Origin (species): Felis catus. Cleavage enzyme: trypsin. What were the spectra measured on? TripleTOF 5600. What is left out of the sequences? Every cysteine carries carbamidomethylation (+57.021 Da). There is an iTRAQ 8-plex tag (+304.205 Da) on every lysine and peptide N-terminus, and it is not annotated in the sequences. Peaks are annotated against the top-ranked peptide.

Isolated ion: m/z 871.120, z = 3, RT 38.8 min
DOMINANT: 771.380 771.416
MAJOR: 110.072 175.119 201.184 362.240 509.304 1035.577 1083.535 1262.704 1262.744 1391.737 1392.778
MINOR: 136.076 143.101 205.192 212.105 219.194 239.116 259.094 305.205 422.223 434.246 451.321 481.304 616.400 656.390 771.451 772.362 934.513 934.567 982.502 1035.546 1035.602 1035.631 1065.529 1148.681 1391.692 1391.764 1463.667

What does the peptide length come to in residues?
The peptide has 19 residues.

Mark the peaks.
175.119 y1 +R, 1035.577 y8, 1148.681 y9 +L, 1262.704 y10 +N, 1391.764 y11 +E, 362.240 b1 +G, 509.304 b2 +F, 982.502 b6, 1083.535 b7 +T, 1463.667 b10 +HEN, 1065.529 b7-18, 481.304 a2, 110.072 Imm-H, 136.076 Imm-Y, 1392.778 y11 isotope

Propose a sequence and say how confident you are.
GFFDPNTHENLTYLQLLER (99%)

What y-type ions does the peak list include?
y1, y8, y9, y10 and y11.

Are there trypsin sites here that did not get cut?
None.